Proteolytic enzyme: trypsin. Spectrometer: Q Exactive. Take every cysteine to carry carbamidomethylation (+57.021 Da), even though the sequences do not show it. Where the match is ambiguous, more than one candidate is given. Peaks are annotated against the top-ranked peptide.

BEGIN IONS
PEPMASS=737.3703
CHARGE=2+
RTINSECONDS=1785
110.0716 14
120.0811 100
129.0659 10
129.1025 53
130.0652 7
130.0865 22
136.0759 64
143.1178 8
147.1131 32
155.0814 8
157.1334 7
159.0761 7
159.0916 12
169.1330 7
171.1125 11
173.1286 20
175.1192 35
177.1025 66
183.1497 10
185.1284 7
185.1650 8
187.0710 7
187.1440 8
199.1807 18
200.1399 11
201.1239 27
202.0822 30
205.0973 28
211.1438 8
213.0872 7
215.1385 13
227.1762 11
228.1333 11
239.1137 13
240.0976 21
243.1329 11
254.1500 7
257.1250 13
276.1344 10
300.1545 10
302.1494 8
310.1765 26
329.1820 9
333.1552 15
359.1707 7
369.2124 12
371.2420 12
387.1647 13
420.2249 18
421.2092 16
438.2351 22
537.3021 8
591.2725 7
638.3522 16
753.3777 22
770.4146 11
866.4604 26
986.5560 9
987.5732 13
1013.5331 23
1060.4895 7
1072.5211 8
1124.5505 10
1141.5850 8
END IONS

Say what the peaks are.
y(1)+ 147.1131, y(2)+ 310.1765, y(3)+ 438.2351, y(4)+ 537.3021, y(5)+ 638.3522, y(6)+ 753.3777, y(7)+ 866.4604, y(8)+ 1013.5331, y(9)+ 1141.5850, b(2)+ 205.0973, b(3)+ 333.1552, y(1)-H2O+ 129.1025, y(1)-NH3+ 130.0865, y(3)-H2O+ 420.2249, y(3)-NH3+ 421.2092, a(2)+ 177.1025, internal TV-CO 173.1286, internal VQ-CO 200.1399, internal TV 201.1239, internal VQ 228.1333, internal QQ 257.1250, internal FQ 276.1344, internal TVQ 329.1820, immonium F 120.0811, immonium Y 136.0759

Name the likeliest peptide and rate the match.
GFQQFLDTVQYK
Match probability: 0.99

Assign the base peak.
Assignment for m/z 120.0811: immonium F, i.e. the immonium ion of phenylalanine.

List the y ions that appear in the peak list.
y1, y2, y3, y4, y5, y6, y7, y8 and y9.

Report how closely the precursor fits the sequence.
Calculated m/z 737.3723 implies an error of -2.7 ppm.